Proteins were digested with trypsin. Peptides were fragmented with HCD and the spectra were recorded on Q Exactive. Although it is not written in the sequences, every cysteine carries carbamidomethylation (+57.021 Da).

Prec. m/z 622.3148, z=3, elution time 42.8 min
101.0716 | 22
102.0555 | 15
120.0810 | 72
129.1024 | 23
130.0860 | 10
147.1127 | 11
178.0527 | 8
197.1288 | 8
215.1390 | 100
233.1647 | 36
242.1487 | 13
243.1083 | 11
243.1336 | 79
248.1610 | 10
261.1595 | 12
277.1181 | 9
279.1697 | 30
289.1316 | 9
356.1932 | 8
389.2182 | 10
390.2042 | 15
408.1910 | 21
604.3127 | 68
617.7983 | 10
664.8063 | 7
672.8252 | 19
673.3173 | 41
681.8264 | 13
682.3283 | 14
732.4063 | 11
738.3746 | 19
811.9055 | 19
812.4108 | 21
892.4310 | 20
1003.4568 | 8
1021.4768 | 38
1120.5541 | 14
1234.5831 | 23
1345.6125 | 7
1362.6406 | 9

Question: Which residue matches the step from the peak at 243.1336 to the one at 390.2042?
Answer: The interval measures 147.0706 and matches phenylalanine (F), residue mass 147.0684.

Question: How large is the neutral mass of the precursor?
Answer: Applying (m/z − 1.00728) × 3 yields 1863.923 Da.

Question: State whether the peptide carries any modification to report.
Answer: No, none to report.

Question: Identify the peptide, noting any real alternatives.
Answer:
#1 LEFLQNVECKPVCTK, probability 99%

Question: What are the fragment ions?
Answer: y1 (147.1127); y2 (248.1610); y3 (408.1910); y5 (604.3127); y6 (732.4063); y7 (892.4310); y8 (1021.4768); y9 (1120.5541); y10 (1234.5831); y10(2+) (617.7983); y11 (1362.6406); y11(2+) (681.8264); y12(2+) (738.3746); y13(2+) (811.9055); b2 (243.1336); b3 (390.2042); y1-H2O (129.1024); y1-NH3 (130.0860); y8-H2O (1003.4568); y11-NH3 (1345.6125); y11-H2O(2+) (672.8252); y11-NH3(2+) (673.3173); a2 (215.1390); int(PV) (197.1288); int(FL-CO) (233.1647); int(LQ) (242.1487); int(QN) (243.1083); int(FL) (261.1595); int(EF) (277.1181); int(CK) (289.1316); int(LQN) (356.1932); int(FLQ) (389.2182); imm. Q (101.0716); imm. E (102.0555); imm. F (120.0810); y11(2+) 13C (682.3283); y13(2+) 13C (812.4108)

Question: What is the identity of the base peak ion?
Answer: Assignment for m/z 215.1390: a2, i.e. the first 2 residues (LE), charge 1+, minus CO.